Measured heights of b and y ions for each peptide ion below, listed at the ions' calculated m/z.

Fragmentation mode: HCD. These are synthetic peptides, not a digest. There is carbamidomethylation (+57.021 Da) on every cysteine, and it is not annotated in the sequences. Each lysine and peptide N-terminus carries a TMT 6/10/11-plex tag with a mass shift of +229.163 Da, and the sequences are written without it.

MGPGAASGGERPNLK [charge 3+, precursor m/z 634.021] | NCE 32
350.731 | 0.18 <y4++>; 361.211 | 0.35 <b1>; 376.276 | 0.17 <y1>; 418.232 | 0.25 <b2>; 428.782 | 0.26 <y5++>; 489.360 | 0.07 <y2>; 550.325 | 0.05 <y8++>; 572.306 | 0.07 <b4>; 593.841 | 0.06 <y9++>; 600.803 | 0.51 <b11++>
603.403 | 0.05 <y3>; 629.359 | 0.16 <y10++>; 643.344 | 0.17 <b5>; 664.878 | 0.05 <y11++>; 693.389 | 0.06 <y12++>; 700.456 | 0.68 <y4>; 706.351 | 0.04 <b13++>; 714.381 | 0.16 <b6>; 741.915 | 0.51 <y13++>; 762.893 | 0.08 <b14++>
770.426 | 1.00 <y14++>; 801.413 | 0.10 <b7>; 858.434 | 0.07 <b8>; 915.456 | 0.06 <b9>; 1044.498 | 0.12 <b10>

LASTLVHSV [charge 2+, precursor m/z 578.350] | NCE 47
118.086 | 0.06 <y1>; 205.118 | 0.03 <y2>; 342.177 | 0.10 <y3>; 343.254 | 0.46 <b1>; 414.291 | 0.31 <b2>; 501.323 | 0.48 <b3>; 602.371 | 1.00 <b4>; 715.455 | 0.55 <b5>; 814.524 | 0.11 <b6>

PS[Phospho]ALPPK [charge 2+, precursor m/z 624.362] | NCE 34
376.276 | 0.38 <y1>; 473.328 | 0.18 <y2>; 494.221 | 0.05 <b2>; 565.258 | 0.09 <b3>; 570.381 | 1.00 <y3>; 678.343 | 0.25 <b4>; 683.465 | 0.11 <y4>; 754.502 | 0.07 <y5>

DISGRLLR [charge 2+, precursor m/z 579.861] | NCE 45
175.119 | 1.00 <y1>; 288.203 | 0.14 <y2>; 345.197 | 0.83 <b1>; 351.224 | 0.04 <y6++>; 379.722 | 0.26 <b5++>; 401.287 | 0.14 <y3>; 407.767 | 0.19 <y7++>; 436.264 | 0.05 <b6++>; 458.281 | 0.28 <b2>; 492.806 | 0.03 <b7++>
545.313 | 0.31 <b3>; 557.388 | 0.02 <y4>; 602.335 | 0.20 <b4>; 701.442 | 0.04 <y6>; 758.436 | 0.10 <b5>; 814.526 | 0.12 <y7>

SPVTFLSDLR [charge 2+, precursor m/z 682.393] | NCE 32
175.119 | 0.10 <y1>; 288.203 | 1.00 <y2>; 317.202 | 0.24 <b1>; 513.323 | 0.06 <b3>; 603.346 | 0.01 <y5>; 614.371 | 0.06 <b4>; 750.414 | 0.02 <y6>; 761.440 | 0.09 <b5>; 851.462 | 0.03 <y7>; 874.524 | 0.06 <b6>
950.531 | 0.01 <y8>; 961.556 | 0.03 <b7>; 1047.583 | 0.23 <y9>; 1076.583 | 0.52 <b8>; 1189.667 | 0.03 <b9>

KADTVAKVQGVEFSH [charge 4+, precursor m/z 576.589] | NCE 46
156.077 | 1.00 <y1>; 243.109 | 0.20 <y2>; 294.218 | 0.03 <b1++>; 329.736 | 0.02 <b2++>; 387.250 | 0.42 <b3++>; 390.177 | 0.03 <y3>; 437.774 | 0.09 <b4++>; 467.973 | 0.16 <b7+++>; 487.308 | 0.08 <b5++>; 500.995 | 0.07 <b8+++>
522.826 | 0.06 <b6++>; 543.682 | 0.11 <b9+++>; 562.689 | 0.16 <b10+++>; 587.428 | 0.02 <b1>; 595.712 | 0.03 <b11+++>; 638.726 | 0.02 <b12+++>; 701.455 | 0.05 <b7++>; 750.990 | 0.02 <b8++>; 773.492 | 0.04 <b3>; 815.019 | 0.03 <b9++>
843.529 | 0.03 <b10++>; 874.540 | 0.02 <b4>; 973.608 | 0.02 <b5>; 1044.645 | 0.03 <b6>

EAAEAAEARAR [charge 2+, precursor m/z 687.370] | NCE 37
175.119 | 0.86 <y1>; 246.156 | 0.31 <y2>; 359.213 | 0.85 <b1>; 402.257 | 0.29 <y3>; 430.250 | 0.44 <b2>; 473.294 | 0.74 <y4>; 501.287 | 0.45 <b3>; 564.796 | 0.27 <b9++>; 600.315 | 0.23 <b10++>; 630.330 | 0.83 <b4>
701.367 | 0.39 <b5>; 744.411 | 0.37 <y7>; 772.404 | 0.65 <b6>; 873.454 | 0.31 <y8>; 901.446 | 1.00 <b7>; 944.491 | 0.41 <y9>; 972.484 | 0.29 <b8>; 1015.528 | 0.47 <y10>